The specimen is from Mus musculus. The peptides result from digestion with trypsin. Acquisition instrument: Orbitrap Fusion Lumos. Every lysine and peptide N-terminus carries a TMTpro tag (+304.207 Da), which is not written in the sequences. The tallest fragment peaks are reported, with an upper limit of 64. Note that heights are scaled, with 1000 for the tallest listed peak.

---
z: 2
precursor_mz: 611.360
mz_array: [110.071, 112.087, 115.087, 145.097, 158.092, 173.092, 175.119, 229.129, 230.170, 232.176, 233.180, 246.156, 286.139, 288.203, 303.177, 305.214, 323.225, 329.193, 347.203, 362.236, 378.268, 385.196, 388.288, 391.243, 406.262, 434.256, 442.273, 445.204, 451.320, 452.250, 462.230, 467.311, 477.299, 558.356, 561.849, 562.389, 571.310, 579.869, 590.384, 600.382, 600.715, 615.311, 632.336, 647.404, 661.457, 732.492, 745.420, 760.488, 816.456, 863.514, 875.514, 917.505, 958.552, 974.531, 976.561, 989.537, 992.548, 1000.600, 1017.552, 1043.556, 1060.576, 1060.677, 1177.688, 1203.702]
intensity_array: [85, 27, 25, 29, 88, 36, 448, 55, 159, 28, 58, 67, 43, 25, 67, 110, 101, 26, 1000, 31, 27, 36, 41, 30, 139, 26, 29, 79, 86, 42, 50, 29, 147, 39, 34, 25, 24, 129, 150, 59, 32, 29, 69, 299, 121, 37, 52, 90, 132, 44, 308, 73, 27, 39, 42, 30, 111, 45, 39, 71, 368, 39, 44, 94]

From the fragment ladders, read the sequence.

The neutral mass of the precursor (m/z 611.360, 2+) is 1220.705 Da.

Reading the y ions from the C-terminus, with water plus a proton (19.018) as the start:
y1 175.119: +156.101 = R
y2 246.156: +71.037 = A
y3 347.203: +101.047 = T
y4 462.230: +115.027 = D
y6 632.336: +170.106 = a mass that would fit A + V, or G + L/I
y7 745.420: +113.084 = L/I
y8 816.456: +71.036 = A
Gap from the last y ion to MH+: 405.26 = T with the terminal +304.21

b ladder (N-terminus first), start = proton (1.007):
b1 406.262: +405.255 = T with the terminal +304.21
b2 477.299: +71.037 = A
b3 590.384: +113.085 = L/I
b4 647.404: +57.020 = G
b5 760.488: +113.084 = L/I
b6 875.514: +115.026 = D
b7 976.561: +101.047 = T
Between the last b ion and the whole peptide (MH+ - H2O): 227.14 = a mass that would fit A + R, or L/I + N, or Q + V

For the matched peptide, TALGIDTAR, the calculated mass is 1220.705 Da. Telling L from I takes more than these masses.

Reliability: 99%
Explained peaks:
mz,ion
112.087,imm(R-NH3)
145.097,TA-CO internal
158.092,y1-NH3
173.092,TA internal
175.119,y1
229.129,y2-NH3
246.156,y2
286.139,GID internal
305.214,whole tag
329.193,y3-H2O
347.203,y3
378.268,a1
406.262,b1
445.204,y4-NH3
462.230,y4
477.299,b2
562.389,a3
590.384,b3
615.311,y6-NH3
632.336,y6
647.404,b4
732.492,a5
745.420,y7
760.488,b5
816.456,y8
875.514,b6
958.552,b7-H2O
976.561,b7